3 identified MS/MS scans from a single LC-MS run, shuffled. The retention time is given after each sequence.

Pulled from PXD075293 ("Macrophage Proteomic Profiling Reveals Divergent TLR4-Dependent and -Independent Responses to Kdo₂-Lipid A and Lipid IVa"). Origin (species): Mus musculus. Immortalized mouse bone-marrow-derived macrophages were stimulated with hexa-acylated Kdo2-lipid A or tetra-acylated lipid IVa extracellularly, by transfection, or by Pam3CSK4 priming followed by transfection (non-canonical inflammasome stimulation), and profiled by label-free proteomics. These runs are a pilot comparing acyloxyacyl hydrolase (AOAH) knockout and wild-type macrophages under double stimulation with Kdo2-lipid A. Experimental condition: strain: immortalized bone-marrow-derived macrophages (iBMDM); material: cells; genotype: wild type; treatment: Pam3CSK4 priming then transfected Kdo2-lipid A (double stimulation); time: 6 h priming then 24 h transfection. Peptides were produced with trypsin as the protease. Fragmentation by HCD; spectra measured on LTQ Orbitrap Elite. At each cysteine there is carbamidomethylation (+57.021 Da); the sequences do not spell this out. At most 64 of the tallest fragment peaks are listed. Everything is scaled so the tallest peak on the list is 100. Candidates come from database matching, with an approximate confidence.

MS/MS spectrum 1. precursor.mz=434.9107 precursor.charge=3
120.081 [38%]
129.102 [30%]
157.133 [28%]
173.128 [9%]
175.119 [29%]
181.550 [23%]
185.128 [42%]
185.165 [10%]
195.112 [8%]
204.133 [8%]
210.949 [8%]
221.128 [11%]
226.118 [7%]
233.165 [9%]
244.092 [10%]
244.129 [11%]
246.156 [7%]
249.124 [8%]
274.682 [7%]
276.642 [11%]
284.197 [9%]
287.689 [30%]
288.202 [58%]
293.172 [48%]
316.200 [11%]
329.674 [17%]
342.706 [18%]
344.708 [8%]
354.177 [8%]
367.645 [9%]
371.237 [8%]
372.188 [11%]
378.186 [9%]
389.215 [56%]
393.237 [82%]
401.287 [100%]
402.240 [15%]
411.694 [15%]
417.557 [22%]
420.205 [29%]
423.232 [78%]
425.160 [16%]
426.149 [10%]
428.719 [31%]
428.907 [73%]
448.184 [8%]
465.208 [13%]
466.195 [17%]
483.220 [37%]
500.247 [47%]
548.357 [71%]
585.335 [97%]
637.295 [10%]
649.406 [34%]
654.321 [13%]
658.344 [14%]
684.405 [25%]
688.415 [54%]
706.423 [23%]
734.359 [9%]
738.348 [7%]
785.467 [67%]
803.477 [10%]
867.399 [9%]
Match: KDQQPGTFLLR (prob. 99%)
Assignments:
imm(F)	120.081
y1	175.119
internal TF-CO	221.128
b2-H2O	226.118
internal DQ	244.092
b2	244.129
internal TF	249.124
y4^2+	274.682
y2	288.202
y5-H2O^2+	316.200
y6-H2O^2+	344.708
b3-H2O	354.177
b3	372.188
b7^2+	378.186
y7-H2O^2+	393.237
y3	401.287
y7^2+	402.240
precursor-H2O^3+	428.907
b4-NH3	483.220
b4	500.247
y4	548.357
b6-NH3	637.295
y5	649.406
b6	654.321
y6-H2O	688.415
y6	706.423
b7-NH3	738.348
y7-H2O	785.467
y7	803.477
Retention time: 63.9 min

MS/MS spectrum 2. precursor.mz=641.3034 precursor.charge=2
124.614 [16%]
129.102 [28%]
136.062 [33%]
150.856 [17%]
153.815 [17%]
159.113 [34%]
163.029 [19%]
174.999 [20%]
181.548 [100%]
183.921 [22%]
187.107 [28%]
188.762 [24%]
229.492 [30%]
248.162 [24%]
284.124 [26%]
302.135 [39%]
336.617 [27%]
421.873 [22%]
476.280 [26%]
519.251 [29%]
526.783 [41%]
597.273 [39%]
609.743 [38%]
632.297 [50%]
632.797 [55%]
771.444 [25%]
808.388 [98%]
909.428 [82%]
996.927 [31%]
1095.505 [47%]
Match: VSDATGQM(ox)N(deam)LTK (prob. 90%)
Assignments:
y1-H2O	129.102
a2	159.113
b2	187.107
y2	248.162
b3-H2O	284.124
b3	302.135
y4	476.280
precursor-H2O^2+	632.297
precursor-NH3^2+	632.797
y7	808.388
y8	909.428
y10	1095.505
Retention time: 42.2 min

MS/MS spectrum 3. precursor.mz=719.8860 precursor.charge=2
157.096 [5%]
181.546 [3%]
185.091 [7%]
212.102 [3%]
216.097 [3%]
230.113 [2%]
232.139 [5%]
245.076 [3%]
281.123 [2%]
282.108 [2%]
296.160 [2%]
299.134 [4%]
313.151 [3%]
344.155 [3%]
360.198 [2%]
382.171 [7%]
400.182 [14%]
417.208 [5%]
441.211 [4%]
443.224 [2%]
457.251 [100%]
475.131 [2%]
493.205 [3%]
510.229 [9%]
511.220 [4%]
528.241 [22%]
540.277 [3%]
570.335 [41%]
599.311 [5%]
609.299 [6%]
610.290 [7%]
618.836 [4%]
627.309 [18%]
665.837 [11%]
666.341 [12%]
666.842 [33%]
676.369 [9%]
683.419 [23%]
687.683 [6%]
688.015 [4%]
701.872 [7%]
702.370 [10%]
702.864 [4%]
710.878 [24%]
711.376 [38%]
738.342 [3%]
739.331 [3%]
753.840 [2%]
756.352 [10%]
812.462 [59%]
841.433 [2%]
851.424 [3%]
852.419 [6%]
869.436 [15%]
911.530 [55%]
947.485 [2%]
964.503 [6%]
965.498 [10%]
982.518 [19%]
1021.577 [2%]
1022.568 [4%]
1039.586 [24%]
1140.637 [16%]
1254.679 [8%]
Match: SPNTQVEILPQGR (prob. 99%)
Assignments:
a2	157.096
b2	185.091
internal PN	212.102
internal NT	216.097
internal TQ	230.113
y2	232.139
b3-H2O	281.123
b3-NH3	282.108
b3	299.134
internal PNT	313.151
internal NTQ	344.155
y3	360.198
b4-H2O	382.171
b4	400.182
internal PNTQ	441.211
internal NTQV	443.224
y4	457.251
b5-H2O	510.229
b5	528.241
internal PNTQV	540.277
y5	570.335
a6	599.311
b6-H2O	609.299
y11-H2O^2+	618.836
b6	627.309
y12^2+	676.369
y6	683.419
precursor-H2O^2+	710.878
precursor-NH3^2+	711.376
b7-H2O	738.342
b7-NH3	739.331
b7	756.352
y7	812.462
b8-H2O	851.424
b8	869.436
y8	911.530
b9-H2O	964.503
b9-NH3	965.498
b9	982.518
y9-H2O	1021.577
y9-NH3	1022.568
y9	1039.586
y10	1140.637
y11	1254.679
Retention time: 66.9 min